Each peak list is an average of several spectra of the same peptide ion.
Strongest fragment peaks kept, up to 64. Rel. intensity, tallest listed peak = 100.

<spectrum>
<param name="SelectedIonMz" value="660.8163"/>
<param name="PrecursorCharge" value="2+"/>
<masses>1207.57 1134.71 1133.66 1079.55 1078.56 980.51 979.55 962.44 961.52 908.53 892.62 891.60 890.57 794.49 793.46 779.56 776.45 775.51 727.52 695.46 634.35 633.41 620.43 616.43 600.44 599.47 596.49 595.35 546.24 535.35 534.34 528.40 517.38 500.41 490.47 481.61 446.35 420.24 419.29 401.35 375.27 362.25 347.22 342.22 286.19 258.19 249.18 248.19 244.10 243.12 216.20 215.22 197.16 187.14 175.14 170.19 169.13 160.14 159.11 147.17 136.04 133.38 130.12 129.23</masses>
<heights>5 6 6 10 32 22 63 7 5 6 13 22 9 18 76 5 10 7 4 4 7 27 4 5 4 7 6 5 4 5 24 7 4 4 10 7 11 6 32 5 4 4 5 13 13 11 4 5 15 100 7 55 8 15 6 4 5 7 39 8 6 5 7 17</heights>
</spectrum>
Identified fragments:
147.17 → y1
248.19 → y2
362.25 → y3
419.29 → y4
534.34 → y5
633.41 → y6
793.46 → y7
979.55 → y8
490.47 → y8^2
1078.56 → y9
1207.57 → y10
243.12 → b2
342.22 → b3
528.40 → b4
129.23 → y1-H2O
401.35 → y4-H2O
517.38 → y5-NH3
616.43 → y6-NH3
775.51 → y7-H2O
776.45 → y7-NH3
961.52 → y8-H2O
962.44 → y8-NH3
215.22 → a2
500.41 → a4
159.11 → W immonium
420.24 → y4 isotope
535.35 → y5 isotope
634.35 → y6 isotope
794.49 → y7 isotope
980.51 → y8 isotope
1079.55 → y9 isotope
Candidate peptides:
1. LEVWC[+57.0215]VDGNTK	confident, 99%
Modifications: carbamidomethylation on C5
Matched intensity: 72%
Bonds covered: 10 of 10

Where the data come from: Derived from Zea mays. These are HCD spectra. Fragment masses are of low resolution, good to about 0.5 m/z.